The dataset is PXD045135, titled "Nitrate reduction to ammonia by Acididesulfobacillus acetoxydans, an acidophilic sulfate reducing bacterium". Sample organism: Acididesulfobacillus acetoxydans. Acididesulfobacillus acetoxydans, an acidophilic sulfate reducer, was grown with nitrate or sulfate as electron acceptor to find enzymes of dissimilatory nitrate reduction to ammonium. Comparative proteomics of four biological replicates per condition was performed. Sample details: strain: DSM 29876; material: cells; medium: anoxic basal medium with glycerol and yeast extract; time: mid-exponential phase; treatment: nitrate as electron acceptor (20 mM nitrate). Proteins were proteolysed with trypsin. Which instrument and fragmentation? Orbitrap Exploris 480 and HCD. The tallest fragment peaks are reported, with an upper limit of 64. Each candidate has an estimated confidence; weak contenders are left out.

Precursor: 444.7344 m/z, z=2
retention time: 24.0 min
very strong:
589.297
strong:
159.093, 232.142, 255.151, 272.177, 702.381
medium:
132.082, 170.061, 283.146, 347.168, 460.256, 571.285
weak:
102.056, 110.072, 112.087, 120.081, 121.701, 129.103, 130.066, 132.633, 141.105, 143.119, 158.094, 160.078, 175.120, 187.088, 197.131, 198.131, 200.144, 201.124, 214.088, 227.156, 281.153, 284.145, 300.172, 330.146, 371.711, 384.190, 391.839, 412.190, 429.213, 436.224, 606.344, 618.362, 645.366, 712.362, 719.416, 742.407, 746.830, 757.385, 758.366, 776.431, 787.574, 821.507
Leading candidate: WLEIDGR
Conf.: confident
Explained intensity: 66%; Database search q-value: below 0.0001; Protein's organism: Acididesulfobacillus acetoxydans; Observed mass: 887.454 Da; Order taken from the database: none
Identified fragments: 589.297 -> y5, 702.381 -> y6, 159.093 -> W immonium, 272.177 -> a2, 232.142 -> y2, 460.256 -> y4, 571.285 -> y5-H2O, 347.168 -> y3, 436.224 -> precursor-NH3++, 300.172 -> b2, 175.120 -> y1, 158.094 -> y1-NH3, 330.146 -> y3-NH3, 102.056 -> E immonium, 112.087 -> R-NH3 immonium, 429.213 -> b3